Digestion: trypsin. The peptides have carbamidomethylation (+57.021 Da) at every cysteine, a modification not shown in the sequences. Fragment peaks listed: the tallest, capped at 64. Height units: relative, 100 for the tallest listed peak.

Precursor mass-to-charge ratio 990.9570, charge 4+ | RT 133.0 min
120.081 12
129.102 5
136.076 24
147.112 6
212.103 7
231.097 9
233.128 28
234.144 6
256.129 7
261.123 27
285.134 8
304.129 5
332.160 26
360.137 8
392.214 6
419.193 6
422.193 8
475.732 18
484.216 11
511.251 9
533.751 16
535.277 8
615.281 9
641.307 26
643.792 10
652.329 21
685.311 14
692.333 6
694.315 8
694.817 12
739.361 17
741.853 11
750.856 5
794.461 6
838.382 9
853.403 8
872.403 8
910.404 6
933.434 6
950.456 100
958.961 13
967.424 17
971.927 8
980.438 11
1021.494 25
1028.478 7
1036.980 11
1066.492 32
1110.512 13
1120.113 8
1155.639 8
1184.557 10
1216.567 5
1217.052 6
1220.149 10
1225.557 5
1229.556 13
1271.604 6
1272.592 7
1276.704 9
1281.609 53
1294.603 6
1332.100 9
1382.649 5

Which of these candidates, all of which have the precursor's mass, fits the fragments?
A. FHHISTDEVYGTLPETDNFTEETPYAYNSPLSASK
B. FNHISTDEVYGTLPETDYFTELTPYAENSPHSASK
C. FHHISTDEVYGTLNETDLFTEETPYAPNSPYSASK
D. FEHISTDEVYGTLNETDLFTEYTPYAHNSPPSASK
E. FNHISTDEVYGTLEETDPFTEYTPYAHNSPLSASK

Answer: C
Totals of matched b and y ions: 17 for A, 6 for B, 32 for C, 3 for D and 4 for E.

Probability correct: 0.99
What each peak is: 120.081 Imm-F | 129.102 y1-H2O | 136.076 Imm-Y | 147.112 y1 | 212.103 int(PN) | 231.097 int(ET) | 233.128 int(PY-CO) | 234.144 y2 | 261.123 int(PY) | 285.134 b2 | 332.160 int(PYA) | 360.137 int(TEE) | 392.214 y4 | 419.193 int(PYSA) | 422.193 b3 | 475.732 y9++ | 484.216 b8++ | 511.251 y10++ | 533.751 b9++ | 535.277 b4 | 615.281 b10++ | 641.307 y12++ | 643.792 b11++ | 652.329 y6 | 685.311 b12-H2O++ | 694.315 b12++ | 694.817 b12++ M+1 | 739.361 y7 | 741.853 b13-H2O++ | 750.856 b13++ | 838.382 b7 | 853.403 y8 | 872.403 b15++ | 933.434 y9-NH3 | 950.456 y9 | 967.424 b8 | 971.927 b17-NH3++ | 980.438 b17++ | 1021.494 y10 | 1036.980 b18++ | 1066.492 b9 | 1110.512 b19++ | 1184.557 y11 | 1217.052 b21-NH3++ | 1225.557 b21++ | 1229.556 b10 | 1281.609 y12 | 1332.100 b23-NH3++ | 1382.649 y13